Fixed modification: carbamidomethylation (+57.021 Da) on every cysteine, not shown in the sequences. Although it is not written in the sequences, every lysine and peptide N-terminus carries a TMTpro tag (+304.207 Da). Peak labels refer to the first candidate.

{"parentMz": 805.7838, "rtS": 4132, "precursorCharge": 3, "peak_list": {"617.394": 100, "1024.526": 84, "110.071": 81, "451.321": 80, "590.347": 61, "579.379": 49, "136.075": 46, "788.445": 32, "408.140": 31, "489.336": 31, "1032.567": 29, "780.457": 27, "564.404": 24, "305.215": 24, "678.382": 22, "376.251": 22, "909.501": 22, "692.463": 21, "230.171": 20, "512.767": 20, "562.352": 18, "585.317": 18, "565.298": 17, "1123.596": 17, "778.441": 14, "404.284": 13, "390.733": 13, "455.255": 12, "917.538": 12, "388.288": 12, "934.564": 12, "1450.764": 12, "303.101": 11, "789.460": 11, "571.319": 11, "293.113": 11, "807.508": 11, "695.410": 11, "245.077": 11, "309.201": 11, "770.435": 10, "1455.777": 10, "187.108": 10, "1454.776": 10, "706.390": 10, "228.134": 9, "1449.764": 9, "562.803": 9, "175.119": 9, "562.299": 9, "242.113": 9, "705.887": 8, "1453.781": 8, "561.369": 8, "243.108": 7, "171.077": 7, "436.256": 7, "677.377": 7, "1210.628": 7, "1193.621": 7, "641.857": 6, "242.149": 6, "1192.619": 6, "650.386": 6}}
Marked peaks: 451.32: y1 +K; 579.38: y2 +Q; 692.46: y3 +L; 934.56: y5 +QN; 376.25: b1 +A; 489.34: b2 +L; 617.39: b3 +Q; 780.46: b4 +Y; 909.50: b5 +E; 1024.53: b6 +D; 1123.60: b7 +V; 1210.63: b8 +S; 561.37: y2-H2O; 562.35: y2-NH3; 917.54: y5-NH3; 1192.62: b8-H2O; 187.11: VS internal; 228.13: VQ internal; 242.15: LQ internal; 243.11: QN internal; 245.08: ED internal; 293.11: YE internal; 408.14: YED internal; 136.08: Imm-Y; 305.22: intact tag; 1193.62: b8-H2O iso1
Peptide matches:
- ALQYEDVSTAVQNLQK [near certain, 99%]
Calculated mass: 2414.3302 Da; Precursor mass error: -0.3 ppm; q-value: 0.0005; Protein: Vacuolar protein sorting-associated protein VTA1 homolog (VTA1, Q9NP79); Location: 282-297; Measured neutral mass: 2414.330 Da

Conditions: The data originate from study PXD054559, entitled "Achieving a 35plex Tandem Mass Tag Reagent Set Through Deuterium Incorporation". Sample: Homo sapiens. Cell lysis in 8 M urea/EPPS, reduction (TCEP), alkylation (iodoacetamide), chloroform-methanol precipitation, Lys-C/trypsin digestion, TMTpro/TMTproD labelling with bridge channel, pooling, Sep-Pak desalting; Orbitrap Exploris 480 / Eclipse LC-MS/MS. Proteins were proteolysed with trypsin. Which fragmentation method? HCD.